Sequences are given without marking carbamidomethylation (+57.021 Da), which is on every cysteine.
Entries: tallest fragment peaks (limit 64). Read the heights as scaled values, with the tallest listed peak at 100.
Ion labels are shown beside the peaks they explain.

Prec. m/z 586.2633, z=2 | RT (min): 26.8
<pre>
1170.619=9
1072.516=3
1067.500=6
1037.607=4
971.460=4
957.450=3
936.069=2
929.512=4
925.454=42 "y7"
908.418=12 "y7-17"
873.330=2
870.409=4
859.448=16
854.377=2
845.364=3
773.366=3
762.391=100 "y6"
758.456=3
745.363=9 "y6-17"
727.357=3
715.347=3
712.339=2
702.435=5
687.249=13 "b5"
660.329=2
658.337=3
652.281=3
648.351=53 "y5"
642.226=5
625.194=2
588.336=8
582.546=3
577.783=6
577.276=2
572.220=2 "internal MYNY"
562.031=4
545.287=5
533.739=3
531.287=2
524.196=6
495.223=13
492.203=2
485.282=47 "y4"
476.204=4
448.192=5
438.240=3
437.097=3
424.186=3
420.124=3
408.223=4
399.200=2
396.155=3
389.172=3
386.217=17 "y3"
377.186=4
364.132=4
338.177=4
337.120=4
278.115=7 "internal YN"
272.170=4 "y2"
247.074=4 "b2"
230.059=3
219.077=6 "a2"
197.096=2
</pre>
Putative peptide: DMYNYVNPR
Confidence in the match: 0.99
Runners-up: none in contention
Modifications: none | Precursor error: -0.6 ppm | Cleavages seen: 6 of 8 | Source protein: Ribonucleoside-diphosphate reductase (SAMN05444388_11141, A0A1M5T9S9) | Position in protein: 99-107 | Protein's organism: Flavobacterium johnsoniae | Observed mass: 1170.512 Da | Residues whose order the peaks leave open: D1-M2, P8-R9

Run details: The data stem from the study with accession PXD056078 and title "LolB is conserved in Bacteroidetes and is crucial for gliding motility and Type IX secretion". Sample: Flavobacterium johnsoniae. Digested with trypsin. The measurements were made on timsTOF Pro.